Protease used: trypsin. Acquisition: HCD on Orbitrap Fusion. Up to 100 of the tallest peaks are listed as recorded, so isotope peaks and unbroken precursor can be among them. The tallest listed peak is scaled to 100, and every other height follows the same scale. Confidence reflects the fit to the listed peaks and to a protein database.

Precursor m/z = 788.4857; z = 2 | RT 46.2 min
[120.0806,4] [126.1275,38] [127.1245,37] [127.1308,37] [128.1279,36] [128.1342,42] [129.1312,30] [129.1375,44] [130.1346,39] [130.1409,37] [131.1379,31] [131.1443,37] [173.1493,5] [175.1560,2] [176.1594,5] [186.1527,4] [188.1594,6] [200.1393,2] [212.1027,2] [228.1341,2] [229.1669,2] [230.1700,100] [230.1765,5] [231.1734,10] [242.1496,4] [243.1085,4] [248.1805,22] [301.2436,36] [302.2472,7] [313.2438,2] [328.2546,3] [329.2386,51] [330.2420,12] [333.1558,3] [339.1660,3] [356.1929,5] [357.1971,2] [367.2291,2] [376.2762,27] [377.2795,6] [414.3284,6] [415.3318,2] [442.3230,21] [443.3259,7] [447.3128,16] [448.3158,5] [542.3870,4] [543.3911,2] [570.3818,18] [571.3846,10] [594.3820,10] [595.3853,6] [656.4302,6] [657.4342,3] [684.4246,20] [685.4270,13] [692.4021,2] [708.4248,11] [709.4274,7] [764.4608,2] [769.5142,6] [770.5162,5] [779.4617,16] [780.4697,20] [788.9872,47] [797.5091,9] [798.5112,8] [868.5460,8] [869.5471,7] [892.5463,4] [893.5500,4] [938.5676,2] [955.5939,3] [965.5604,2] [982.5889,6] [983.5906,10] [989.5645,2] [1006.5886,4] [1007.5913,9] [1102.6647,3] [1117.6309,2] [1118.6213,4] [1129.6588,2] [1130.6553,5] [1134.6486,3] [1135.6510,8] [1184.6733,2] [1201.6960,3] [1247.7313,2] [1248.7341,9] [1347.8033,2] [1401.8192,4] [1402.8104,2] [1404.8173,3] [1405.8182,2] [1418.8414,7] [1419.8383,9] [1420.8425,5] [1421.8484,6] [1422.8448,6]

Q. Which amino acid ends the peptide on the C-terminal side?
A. Lysine, symbol K.

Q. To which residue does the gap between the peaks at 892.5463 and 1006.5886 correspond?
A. Subtraction gives 114.0423, which matches the residue mass of asparagine (N) (114.0429).

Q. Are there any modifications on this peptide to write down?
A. Yes, as follows: a TMT 6/10/11-plex tag on the N-terminus and a TMT 6/10/11-plex tag on K10.

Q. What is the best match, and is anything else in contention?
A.
#1 [TMT6plex]-VIQNLANFAK[TMT6plex] - near certain, 99%

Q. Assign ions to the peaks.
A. immonium F 120.0806 | reporter ion 126.1275 | reporter ion 127.1245 | reporter ion 127.1308 | reporter ion 128.1279 | reporter ion 128.1342 | reporter ion 129.1312 | reporter ion 129.1375 | reporter ion 130.1346 | reporter ion 130.1409 | reporter ion 131.1379 | reporter ion 131.1443 | NL-28 internal 200.1393 | NL internal 228.1341 | whole tag 230.1700 | whole tag isotope 231.1734 | IQ internal 242.1496 | QN internal 243.1085 | a1 301.2436 | a1 isotope 302.2472 | b1 329.2386 | b1 isotope 330.2420 | ANF internal 333.1558 | IQN internal 356.1929 | IQN internal isotope 357.1971 | y1 376.2762 | y1 isotope 377.2795 | a2 414.3284 | a2 isotope 415.3318 | b2 442.3230 | b2 isotope 443.3259 | y2 447.3128 | y2 isotope 448.3158 | a3 542.3870 | a3 isotope 543.3911 | b3 570.3818 | b3 isotope 571.3846 | y3 594.3820 | y3 isotope 595.3853 | a4 656.4302 | a4 isotope 657.4342 | b4 684.4246 | b4 isotope 685.4270 | y4 708.4248 | y4 isotope 709.4274 | a5 769.5142 | a5 isotope 770.5162 | y5 779.4617 | b5 797.5091 | b5 isotope 798.5112 | b6 868.5460 | b6 isotope 869.5471 | y6 892.5463 | y6 isotope 893.5500 | b7-17 965.5604 | b7 982.5889 | y7-17 989.5645 | y7 1006.5886 | y8-17 1117.6309 | b8 1129.6588 | y8 1134.6486 | y9 1247.7313